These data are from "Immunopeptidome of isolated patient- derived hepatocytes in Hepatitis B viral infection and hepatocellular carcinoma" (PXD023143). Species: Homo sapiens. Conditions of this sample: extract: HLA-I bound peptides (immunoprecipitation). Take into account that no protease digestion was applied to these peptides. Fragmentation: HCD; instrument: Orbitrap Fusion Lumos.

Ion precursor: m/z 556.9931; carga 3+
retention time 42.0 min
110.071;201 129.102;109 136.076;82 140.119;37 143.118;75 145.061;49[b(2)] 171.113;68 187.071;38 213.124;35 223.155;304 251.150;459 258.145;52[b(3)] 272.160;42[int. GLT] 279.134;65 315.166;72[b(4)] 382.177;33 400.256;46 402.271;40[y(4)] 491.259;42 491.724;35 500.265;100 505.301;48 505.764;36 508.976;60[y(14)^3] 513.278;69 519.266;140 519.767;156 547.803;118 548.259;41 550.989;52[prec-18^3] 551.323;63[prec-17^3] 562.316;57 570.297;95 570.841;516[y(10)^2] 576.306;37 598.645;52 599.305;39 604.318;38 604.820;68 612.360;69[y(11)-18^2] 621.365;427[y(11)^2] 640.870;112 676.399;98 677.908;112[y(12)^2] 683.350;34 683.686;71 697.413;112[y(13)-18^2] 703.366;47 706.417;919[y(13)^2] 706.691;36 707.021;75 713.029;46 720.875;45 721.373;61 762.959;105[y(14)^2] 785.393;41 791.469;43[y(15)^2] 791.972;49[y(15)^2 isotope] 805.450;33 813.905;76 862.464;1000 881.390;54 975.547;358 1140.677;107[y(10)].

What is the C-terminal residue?
Leucine or isoleucine, symbol L/I.

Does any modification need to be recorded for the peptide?
No modification to report.

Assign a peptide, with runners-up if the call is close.
SGLGLTPEQKQKKAAL (0.99)